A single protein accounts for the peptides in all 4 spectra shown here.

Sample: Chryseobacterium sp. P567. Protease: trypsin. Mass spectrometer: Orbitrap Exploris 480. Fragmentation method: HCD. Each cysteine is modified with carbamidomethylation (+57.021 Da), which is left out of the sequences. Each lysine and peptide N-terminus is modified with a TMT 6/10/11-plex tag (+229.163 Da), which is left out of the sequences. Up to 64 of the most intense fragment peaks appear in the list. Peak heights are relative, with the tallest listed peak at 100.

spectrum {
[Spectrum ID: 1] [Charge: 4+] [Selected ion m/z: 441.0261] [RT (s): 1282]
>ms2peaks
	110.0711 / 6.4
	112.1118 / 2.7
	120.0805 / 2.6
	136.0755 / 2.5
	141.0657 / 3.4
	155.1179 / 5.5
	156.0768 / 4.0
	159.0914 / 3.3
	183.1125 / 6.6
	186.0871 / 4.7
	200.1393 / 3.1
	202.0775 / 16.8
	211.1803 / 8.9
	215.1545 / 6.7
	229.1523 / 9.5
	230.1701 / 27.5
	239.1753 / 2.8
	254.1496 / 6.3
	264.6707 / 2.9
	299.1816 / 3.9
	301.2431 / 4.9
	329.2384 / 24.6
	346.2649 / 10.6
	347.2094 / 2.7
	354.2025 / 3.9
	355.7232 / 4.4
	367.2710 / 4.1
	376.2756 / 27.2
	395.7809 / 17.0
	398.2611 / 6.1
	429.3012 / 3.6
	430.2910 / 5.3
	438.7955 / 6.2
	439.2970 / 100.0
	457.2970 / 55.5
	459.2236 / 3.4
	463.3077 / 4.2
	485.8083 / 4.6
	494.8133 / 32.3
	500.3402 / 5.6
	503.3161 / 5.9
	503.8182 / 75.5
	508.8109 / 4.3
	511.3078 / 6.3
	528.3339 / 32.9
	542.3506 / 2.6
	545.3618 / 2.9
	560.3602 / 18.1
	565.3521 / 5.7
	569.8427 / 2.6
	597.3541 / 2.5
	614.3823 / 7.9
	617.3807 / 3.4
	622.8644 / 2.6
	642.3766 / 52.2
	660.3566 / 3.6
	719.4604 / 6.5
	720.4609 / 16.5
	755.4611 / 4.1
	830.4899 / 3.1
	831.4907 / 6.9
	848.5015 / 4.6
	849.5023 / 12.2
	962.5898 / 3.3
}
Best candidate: VQANIESGKK
Posterior probability: 0.99
Ions assigned:
186.0871,int. AN
230.1701,cleaved tag
301.2431,a1
329.2384,b1
367.2710,y2(2+)
376.2756,y1
395.7809,y3(2+)
429.3012,a2
430.2910,y4-H2O(2+)
439.2970,y4(2+)
457.2970,b2
494.8133,y5-H2O(2+)
500.3402,a3
503.8182,y5(2+)
511.3078,b3-NH3
528.3339,b3
560.3602,y6(2+)
614.3823,a4
617.3807,y7(2+)
642.3766,b4
755.4611,b5

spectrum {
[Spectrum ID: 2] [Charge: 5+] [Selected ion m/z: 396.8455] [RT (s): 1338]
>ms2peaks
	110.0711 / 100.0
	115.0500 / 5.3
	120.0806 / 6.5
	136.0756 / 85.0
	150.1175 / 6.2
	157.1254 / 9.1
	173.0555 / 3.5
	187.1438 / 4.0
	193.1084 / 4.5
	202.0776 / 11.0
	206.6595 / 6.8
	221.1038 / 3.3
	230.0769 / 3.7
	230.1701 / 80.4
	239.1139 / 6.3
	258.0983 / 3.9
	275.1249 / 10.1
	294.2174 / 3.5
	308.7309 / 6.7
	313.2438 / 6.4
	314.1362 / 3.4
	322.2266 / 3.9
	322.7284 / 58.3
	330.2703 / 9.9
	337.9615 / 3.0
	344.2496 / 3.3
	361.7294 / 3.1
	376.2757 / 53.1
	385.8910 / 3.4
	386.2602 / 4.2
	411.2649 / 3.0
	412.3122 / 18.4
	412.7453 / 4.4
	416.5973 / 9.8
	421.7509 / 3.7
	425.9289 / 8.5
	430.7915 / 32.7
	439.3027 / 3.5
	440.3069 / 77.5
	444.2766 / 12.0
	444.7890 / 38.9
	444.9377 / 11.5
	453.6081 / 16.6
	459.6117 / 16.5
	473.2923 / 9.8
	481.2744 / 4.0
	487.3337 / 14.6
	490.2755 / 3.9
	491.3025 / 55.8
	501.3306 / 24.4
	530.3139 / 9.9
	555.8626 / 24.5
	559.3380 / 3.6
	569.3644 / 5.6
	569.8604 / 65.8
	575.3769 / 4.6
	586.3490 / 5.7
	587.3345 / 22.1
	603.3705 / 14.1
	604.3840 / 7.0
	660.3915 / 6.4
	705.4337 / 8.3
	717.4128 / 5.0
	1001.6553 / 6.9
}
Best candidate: KGPFIHHTLDK
Posterior probability: 0.99
Ions assigned:
110.0711,Imm-H
120.0806,Imm-F
221.1038,int. HT-H2O
230.1701,cleaved tag
239.1139,int. HT
275.1249,int. HH
294.2174,b1(2+)
322.7284,b2(2+)
376.2757,y1
412.7453,y5-H2O(2+)
421.7509,y5(2+)
425.9289,b7(3+)
444.7890,b4(2+)
459.6117,b8(3+)
473.2923,y2-H2O
481.2744,y6-H2O(2+)
490.2755,y6(2+)
491.3025,y2
501.3306,b5(2+)
569.8604,b6(2+)
604.3840,y3
705.4337,y4
1001.6553,b5

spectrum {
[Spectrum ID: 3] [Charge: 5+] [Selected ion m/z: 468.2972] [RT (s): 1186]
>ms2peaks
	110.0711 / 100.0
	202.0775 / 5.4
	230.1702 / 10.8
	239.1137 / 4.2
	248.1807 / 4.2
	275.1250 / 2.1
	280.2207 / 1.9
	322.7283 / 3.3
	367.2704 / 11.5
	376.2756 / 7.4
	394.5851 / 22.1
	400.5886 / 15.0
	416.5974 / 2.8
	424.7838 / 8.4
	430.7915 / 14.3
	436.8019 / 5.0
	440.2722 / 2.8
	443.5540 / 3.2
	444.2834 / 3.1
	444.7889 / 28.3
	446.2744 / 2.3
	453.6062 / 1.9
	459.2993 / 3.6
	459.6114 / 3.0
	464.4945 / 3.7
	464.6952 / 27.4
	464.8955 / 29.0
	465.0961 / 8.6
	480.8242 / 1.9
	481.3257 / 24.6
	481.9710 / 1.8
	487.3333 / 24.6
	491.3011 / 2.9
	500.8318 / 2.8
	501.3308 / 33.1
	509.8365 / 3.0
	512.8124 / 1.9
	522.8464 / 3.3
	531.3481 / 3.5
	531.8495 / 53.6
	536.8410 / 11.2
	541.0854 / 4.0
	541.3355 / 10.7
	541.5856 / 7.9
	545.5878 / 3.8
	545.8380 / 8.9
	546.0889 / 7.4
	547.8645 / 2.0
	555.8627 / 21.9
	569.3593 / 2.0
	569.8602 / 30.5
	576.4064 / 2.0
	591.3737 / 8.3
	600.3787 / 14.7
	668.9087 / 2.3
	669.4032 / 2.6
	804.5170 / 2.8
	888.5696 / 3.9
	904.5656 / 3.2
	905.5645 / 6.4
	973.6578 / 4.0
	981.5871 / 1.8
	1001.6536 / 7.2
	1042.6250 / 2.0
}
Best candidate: KGPFIHHTLDKK
Posterior probability: 0.99
Ions assigned:
110.0711,Imm-H
230.1702,cleaved tag
239.1137,int. HT
275.1250,int. HH
322.7283,b2(2+)
367.2704,y2(2+)
376.2756,y1
400.5886,y6(3+)
424.7838,y3(2+)
444.7889,b4(2+)
446.2744,y7(3+)
459.6114,b8(3+)
464.6952,precursor-H2O(5+)
464.8955,precursor-NH3(5+)
465.0961,precursor-NH3(5+) iso1
481.3257,y4(2+)
501.3308,b5(2+)
522.8464,y5-H2O(2+)
531.8495,y5(2+)
569.8602,b6(2+)
591.3737,y6-H2O(2+)
600.3787,y6(2+)
668.9087,y7(2+)
888.5696,b4
973.6578,a5
1001.6536,b5

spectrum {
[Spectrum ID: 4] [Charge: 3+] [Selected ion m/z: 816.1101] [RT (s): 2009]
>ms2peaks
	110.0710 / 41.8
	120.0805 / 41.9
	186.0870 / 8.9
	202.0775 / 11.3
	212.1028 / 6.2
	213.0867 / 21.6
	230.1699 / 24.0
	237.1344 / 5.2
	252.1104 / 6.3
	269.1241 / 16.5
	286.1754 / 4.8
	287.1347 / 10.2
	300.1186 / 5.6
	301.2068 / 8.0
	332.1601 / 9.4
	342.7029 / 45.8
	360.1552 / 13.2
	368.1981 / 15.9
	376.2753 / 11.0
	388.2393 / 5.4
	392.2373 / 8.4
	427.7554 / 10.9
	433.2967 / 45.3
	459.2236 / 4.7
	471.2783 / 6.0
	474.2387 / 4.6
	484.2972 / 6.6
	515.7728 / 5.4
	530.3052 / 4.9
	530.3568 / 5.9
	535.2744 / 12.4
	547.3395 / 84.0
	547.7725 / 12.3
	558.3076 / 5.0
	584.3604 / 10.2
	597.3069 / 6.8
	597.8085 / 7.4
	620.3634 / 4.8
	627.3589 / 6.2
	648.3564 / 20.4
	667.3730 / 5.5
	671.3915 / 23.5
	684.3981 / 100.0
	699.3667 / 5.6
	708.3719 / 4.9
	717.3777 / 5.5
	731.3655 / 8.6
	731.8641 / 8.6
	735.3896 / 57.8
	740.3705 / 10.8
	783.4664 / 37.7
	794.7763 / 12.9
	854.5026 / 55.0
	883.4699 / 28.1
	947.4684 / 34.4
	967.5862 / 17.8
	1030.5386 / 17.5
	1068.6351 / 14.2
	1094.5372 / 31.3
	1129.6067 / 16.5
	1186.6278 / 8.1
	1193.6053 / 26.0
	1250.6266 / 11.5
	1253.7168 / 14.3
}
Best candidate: ASM[Oxidation]ISPDFVGQTIAVHNGK
Posterior probability: 0.99
Ions assigned:
110.0710,Imm-H
120.0805,Imm-F
186.0870,int. GQ
213.0867,int. PD
230.1699,cleaved tag
237.1344,int. VH
252.1104,int. HN
269.1241,int. GQT-H2O
286.1754,int. TIA
287.1347,int. GQT
300.1186,int. SPD
301.2068,b1
342.7029,y4(2+)
360.1552,int. PDF
376.2753,y1
388.2393,b2
392.2373,y5(2+)
427.7554,y6(2+)
433.2967,y2
459.2236,int. PDFV
471.2783,b3-CH4SO
484.2972,y7(2+)
535.2744,b3
547.3395,y3
584.3604,b4-CH4SO
620.3634,a4
627.3589,y10(2+)
648.3564,b4
667.3730,y4-NH3
671.3915,b5-CH4SO
684.3981,y4
717.3777,b5-H2O
735.3896,b5
783.4664,y5
794.7763,precursor-CH4SO(3+)
854.5026,y6
883.4699,b7-CH4SO
947.4684,b7
967.5862,y7
1030.5386,b8-CH4SO
1068.6351,y8
1094.5372,b8
1129.6067,b9-CH4SO
1186.6278,b10-CH4SO
1193.6053,b9
1250.6266,b10
1253.7168,y10

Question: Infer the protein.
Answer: Small ribosomal subunit protein uS19 (rpsS, A0A0N0IVC5, Chryseobacterium indologenes).

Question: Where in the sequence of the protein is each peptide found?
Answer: KGPFIHHTLDK (7-17), KGPFIHHTLDKK (7-18), VQANIESGKK (19-28), ASMISPDFVGQTIAVHNGK (37-55).

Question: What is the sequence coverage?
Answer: They account for 41 of the protein's 92 residues (45%).